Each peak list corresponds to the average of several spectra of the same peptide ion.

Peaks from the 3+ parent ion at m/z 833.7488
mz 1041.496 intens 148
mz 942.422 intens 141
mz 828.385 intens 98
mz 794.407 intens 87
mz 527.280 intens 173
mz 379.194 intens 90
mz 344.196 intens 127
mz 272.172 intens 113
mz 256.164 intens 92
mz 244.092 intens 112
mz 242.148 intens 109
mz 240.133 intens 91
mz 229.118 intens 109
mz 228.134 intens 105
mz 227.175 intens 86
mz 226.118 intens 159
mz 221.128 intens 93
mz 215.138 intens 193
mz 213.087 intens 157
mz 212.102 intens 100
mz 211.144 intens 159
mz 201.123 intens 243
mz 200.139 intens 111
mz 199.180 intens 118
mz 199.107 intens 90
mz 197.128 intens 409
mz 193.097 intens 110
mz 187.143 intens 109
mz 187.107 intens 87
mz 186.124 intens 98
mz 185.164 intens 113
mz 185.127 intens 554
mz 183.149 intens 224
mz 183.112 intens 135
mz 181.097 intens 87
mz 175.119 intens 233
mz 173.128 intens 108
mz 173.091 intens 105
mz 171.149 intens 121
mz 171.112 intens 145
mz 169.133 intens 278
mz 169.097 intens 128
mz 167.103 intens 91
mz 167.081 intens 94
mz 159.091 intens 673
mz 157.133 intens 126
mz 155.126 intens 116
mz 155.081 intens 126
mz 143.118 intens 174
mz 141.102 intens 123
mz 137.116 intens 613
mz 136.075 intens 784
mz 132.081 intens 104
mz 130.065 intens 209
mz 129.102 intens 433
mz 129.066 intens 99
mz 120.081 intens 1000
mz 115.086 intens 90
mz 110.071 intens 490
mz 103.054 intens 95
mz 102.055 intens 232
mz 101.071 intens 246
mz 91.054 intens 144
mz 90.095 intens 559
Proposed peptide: R[Label:13C(6)15N(4)]PDYIKEFWNVVNWDEAAAR[Label:13C(6)15N(4)] [good, 90%]
Modifications: a heavy SILAC label on R1 and a heavy SILAC label on R20
Formula: C102[13C]12H163N23[15N]8O32
Calculated mass: 2498.2246 Da
Cleavages seen: 7 of 19
Taxon: Escherichia coli
Peak annotations:
mz 1041.496 intens 148 (y9)
mz 942.422 intens 141 (y8)
mz 828.385 intens 98 (y7)
mz 794.407 intens 87 (?)
mz 527.280 intens 173 (y5)
mz 379.194 intens 90 (b3)
mz 344.196 intens 127 (?)
mz 272.172 intens 113 (?)
mz 256.164 intens 92 (y2)
mz 244.092 intens 112 (?)
mz 242.148 intens 109 (?)
mz 240.133 intens 91 (?)
mz 229.118 intens 109 (?)
mz 228.134 intens 105 (?)
mz 227.175 intens 86 (?)
mz 226.118 intens 159 (?)
mz 221.128 intens 93 (?)
mz 215.138 intens 193 (?)
mz 213.087 intens 157 (?)
mz 212.102 intens 100 (?)
mz 211.144 intens 159 (?)
mz 201.123 intens 243 (?)
mz 200.139 intens 111 (?)
mz 199.180 intens 118 (?)
mz 199.107 intens 90 (?)
mz 197.128 intens 409 (?)
mz 193.097 intens 110 (?)
mz 187.143 intens 109 (?)
mz 187.107 intens 87 (?)
mz 186.124 intens 98 (?)
mz 185.164 intens 113 (?)
mz 185.127 intens 554 (y1)
mz 183.149 intens 224 (?)
mz 183.112 intens 135 (?)
mz 181.097 intens 87 (b3-H2O^2)
mz 175.119 intens 233 (?)
mz 173.128 intens 108 (?)
mz 173.091 intens 105 (?)
mz 171.149 intens 121 (?)
mz 171.112 intens 145 (?)
mz 169.133 intens 278 (?)
mz 169.097 intens 128 (?)
mz 167.103 intens 91 (?)
mz 167.081 intens 94 (?)
mz 159.091 intens 673 (immonium W)
mz 157.133 intens 126 (?)
mz 155.126 intens 116 (?)
mz 155.081 intens 126 (?)
mz 143.118 intens 174 (?)
mz 141.102 intens 123 (?)
mz 137.116 intens 613 (?)
mz 136.075 intens 784 (immonium Y)
mz 132.081 intens 104 (?)
mz 130.065 intens 209 (?)
mz 129.102 intens 433 (?)
mz 129.066 intens 99 (?)
mz 120.081 intens 1000 (immonium F)
mz 115.086 intens 90 (?)
mz 110.071 intens 490 (?)
mz 103.054 intens 95 (?)
mz 102.055 intens 232 (immonium E)
mz 101.071 intens 246 (?)
mz 91.054 intens 144 (?)
mz 90.095 intens 559 (?)

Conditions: The biological source of the sample is Escherichia coli. The peptide ions were fragmented by HCD.